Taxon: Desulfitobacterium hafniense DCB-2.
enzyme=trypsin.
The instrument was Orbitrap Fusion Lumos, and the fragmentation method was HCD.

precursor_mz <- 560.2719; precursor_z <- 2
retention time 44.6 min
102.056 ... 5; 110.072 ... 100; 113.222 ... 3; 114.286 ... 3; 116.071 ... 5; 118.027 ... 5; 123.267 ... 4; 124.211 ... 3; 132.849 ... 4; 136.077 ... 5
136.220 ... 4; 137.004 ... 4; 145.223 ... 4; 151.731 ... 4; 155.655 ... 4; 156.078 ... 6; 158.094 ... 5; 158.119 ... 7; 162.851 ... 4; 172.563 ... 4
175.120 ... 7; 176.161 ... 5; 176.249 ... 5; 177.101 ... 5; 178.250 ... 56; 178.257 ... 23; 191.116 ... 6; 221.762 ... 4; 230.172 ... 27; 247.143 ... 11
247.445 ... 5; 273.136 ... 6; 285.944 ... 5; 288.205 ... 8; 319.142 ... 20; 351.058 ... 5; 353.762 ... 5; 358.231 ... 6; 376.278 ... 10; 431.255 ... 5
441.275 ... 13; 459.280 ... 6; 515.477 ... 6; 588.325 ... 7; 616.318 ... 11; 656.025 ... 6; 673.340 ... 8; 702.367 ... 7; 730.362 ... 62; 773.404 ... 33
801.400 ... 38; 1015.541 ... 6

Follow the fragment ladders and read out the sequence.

Charge 2+ and m/z 560.2719 put the neutral mass of the precursor at 1118.529 Da.

b ladder, read from the N-terminal end, beginning with a proton (1.007):
b1 358.231: +357.224 = Q with the terminal +229.16
b3 616.318: +258.087 = maybe E + E
b4 673.340: +57.022 = G
b5 730.362: +57.022 = G
b6 801.400: +71.038 = A
(MH+ - H2O) less the final b ion: 300.13 = a gap consistent with H + Y, or N + W

Result: [TMT6plex]-Q[258.087]GGA[300.13], incomplete where a mass is shown.

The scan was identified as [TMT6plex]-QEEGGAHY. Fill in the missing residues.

258.087 = EE (calculated 258.085)
300.13 = HY (calculated 300.122)
The whole peptide comes to 1118.520 Da, against 1118.529 measured.

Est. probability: 95%
Assigned peaks: 102.056 (immonium E) | 110.072 (immonium H) | 136.077 (immonium Y) | 230.172 (intact tag) | 319.142 (y2) | 358.231 (b1) | 459.280 (a2) | 588.325 (a3) | 616.318 (b3) | 673.340 (b4) | 702.367 (a5) | 730.362 (b5) | 773.404 (a6) | 801.400 (b6)